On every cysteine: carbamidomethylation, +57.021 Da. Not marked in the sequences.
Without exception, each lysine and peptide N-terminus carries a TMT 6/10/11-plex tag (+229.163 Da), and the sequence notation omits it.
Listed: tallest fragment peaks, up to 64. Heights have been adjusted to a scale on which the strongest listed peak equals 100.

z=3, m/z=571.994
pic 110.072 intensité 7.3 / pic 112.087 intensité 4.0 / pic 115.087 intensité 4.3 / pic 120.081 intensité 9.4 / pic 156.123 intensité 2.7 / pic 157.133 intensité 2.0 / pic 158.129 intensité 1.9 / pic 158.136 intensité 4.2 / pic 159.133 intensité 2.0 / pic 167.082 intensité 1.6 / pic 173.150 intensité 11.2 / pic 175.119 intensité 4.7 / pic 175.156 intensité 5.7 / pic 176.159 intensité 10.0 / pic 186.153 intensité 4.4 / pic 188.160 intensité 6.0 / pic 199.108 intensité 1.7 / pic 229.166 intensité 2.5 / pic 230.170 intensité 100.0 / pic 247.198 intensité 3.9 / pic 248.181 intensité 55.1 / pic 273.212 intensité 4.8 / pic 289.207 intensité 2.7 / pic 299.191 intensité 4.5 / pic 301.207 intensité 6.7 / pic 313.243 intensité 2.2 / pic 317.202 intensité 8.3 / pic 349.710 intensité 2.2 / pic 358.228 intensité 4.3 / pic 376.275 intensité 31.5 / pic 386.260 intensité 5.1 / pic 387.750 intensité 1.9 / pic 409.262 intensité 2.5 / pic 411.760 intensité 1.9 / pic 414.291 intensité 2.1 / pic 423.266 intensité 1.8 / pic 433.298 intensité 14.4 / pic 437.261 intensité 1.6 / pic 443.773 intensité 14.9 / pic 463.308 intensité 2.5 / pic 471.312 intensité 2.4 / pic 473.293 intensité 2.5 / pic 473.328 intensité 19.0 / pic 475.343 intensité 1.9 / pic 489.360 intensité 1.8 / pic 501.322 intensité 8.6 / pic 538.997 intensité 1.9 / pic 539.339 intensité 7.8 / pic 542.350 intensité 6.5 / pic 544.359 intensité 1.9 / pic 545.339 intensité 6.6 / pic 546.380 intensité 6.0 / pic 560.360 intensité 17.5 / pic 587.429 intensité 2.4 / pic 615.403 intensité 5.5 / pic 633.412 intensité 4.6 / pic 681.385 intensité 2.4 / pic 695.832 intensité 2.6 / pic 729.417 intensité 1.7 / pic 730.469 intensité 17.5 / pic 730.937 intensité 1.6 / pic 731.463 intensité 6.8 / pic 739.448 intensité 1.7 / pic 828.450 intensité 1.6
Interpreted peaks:
m/z 376.275: y1
m/z 433.298: y2
m/z 546.380: y3
m/z 633.412: y4
m/z 730.469: y5
m/z 587.429: b1
m/z 409.262: b3^2+
m/z 615.403: y4-H2O
m/z 443.773: b4-H3PO4^2+
m/z 539.339: precursor-H3PO4^3+
m/z 230.170: whole tag
m/z 731.463: y5 isotope
ID: KTES(+79.97)PSLGK, probability 0.98
Elemental formula: C64[13C]12H132N14[15N]3O24P
Share of listed intensity explained: 43%
From protein: G protein-regulated inducer of neurite outgrowth 1 (GPRIN1, Q7Z2K8)
Protein's organism: Homo sapiens
Order not fixed by the main ion series: T2-E3

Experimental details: The analysed material came from Homo sapiens. Sample conditions: strain: MCF-7; material: cells; mixed conditions: estrogen; estrogen plus rapamycin. Instrument = Q Exactive.